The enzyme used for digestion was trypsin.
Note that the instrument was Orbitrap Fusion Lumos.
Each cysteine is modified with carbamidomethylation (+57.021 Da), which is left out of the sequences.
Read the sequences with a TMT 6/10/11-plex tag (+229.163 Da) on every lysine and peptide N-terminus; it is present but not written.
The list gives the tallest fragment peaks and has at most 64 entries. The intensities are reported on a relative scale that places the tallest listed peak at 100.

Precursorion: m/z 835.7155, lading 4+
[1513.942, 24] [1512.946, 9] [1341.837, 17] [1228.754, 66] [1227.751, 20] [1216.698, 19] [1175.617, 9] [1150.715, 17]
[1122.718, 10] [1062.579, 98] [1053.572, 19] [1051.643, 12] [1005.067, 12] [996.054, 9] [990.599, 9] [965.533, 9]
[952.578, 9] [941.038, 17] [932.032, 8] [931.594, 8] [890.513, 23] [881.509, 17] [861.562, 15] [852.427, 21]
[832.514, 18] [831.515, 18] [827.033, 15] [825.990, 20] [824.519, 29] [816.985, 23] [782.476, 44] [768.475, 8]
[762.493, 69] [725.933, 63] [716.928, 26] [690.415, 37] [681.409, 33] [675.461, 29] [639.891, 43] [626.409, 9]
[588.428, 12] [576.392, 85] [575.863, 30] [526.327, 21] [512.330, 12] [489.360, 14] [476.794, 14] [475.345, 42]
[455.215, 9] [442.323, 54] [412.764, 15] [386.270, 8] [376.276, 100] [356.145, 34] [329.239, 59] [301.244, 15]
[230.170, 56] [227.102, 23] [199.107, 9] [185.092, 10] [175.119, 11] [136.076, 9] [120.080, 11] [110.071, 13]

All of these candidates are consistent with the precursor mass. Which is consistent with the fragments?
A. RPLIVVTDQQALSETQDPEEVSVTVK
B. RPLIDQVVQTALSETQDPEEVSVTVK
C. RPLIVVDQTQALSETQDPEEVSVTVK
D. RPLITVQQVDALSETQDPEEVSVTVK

The answer is B. Tally of matched b and y ions: 18 for A, 27 for B, 20 for C and 18 for D.

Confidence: 0.99
Explained peaks: internal-PE-CO (199.11), internal-PE (227.10), whole tag (230.17), internal-PEE (356.15), y1 (376.28), b1 (386.27), b5²⁺ (412.76), internal-PEEV (455.22), y2 (475.35), b6²⁺ (476.79), b7²⁺ (526.33), b8²⁺ (575.86), y3 (576.39), b9²⁺ (639.89), y4 (675.46), b10-H2O²⁺ (681.41), b10²⁺ (690.42), b11-H2O²⁺ (716.93), b11²⁺ (725.93), y5 (762.49), b12²⁺ (782.48), b13-H2O²⁺ (816.99), b5 (824.52), b13²⁺ (825.99), y6 (861.56), b14-H2O²⁺ (881.51), b14²⁺ (890.51), b15-H2O²⁺ (932.03), b15²⁺ (941.04), b6 (952.58), y7 (990.60), b16-H2O²⁺ (996.05), b16²⁺ (1005.07), b7 (1051.64), b17-H2O²⁺ (1053.57), b17²⁺ (1062.58), a8 (1122.72), b8 (1150.72), b19²⁺ (1175.62), y9 (1216.70)
Probable co-eluting peptide: VLPSIVNEVLK, charge 2, m/z 835.04; its peaks: b2 (442.32), y2 (489.36), y3 (588.43), b4 (626.41), y5 (831.52), y9 (1227.75)